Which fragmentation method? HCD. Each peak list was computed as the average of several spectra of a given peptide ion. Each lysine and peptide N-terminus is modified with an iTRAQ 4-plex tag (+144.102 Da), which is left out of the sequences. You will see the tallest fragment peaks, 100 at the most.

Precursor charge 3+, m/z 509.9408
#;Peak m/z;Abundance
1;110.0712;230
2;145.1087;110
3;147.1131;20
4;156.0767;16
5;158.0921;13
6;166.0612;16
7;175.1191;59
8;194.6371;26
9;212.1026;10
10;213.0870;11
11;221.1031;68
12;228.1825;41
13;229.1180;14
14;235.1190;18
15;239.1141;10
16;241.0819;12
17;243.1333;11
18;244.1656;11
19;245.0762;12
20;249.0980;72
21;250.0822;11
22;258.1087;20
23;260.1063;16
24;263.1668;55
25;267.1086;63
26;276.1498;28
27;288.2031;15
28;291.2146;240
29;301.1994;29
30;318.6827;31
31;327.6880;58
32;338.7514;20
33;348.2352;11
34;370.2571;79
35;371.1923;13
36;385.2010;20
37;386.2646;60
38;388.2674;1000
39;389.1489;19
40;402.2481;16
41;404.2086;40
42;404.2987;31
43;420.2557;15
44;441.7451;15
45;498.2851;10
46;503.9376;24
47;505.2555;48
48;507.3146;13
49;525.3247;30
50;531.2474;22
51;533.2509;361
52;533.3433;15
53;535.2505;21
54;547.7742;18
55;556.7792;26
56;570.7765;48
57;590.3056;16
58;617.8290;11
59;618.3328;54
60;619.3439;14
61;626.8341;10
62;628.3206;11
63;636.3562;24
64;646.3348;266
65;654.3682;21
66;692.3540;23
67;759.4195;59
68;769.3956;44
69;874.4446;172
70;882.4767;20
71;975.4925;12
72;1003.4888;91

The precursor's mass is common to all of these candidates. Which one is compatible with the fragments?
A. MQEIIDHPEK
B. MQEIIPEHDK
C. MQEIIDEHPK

Candidate C.

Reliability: confident, 99%
Peak labels: immonium H = 110.0712 | tag ion = 145.1087 | y2^2 = 194.6371 | int(ID) = 229.1180 | int(HP) = 235.1190 | int(EH-CO) = 239.1141 | int(EI) = 243.1333 | int(DE) = 245.0762 | int(EH-H2O) = 249.0980 | int(QE) = 258.1087 | y3^2 = 263.1668 | int(EH) = 267.1086 | b1 = 276.1498 | y1 = 291.2146 | y4-H2O^2 = 318.6827 | y4^2 = 327.6880 | y2-H2O = 370.2571 | int(QEI) = 371.1923 | y5^2 = 385.2010 | y2 = 388.2674 | b2 = 404.2086 | y6^2 = 441.7451 | y7^2 = 498.2851 | prec-H2O^3 = 503.9376 | a3 = 505.2555 | y3-H2O = 507.3146 | y3 = 525.3247 | b3 = 533.2509 | b8^2 = 570.7765 | y9-H2O^2 = 617.8290 | a4 = 618.3328 | a4+i = 619.3439 | y9^2 = 626.8341 | b4-H2O = 628.3206 | y4-H2O = 636.3562 | b4 = 646.3348 | y4 = 654.3682 | b5 = 759.4195 | y5 = 769.3956 | b6 = 874.4446 | y6 = 882.4767 | a7 = 975.4925 | b7 = 1003.4888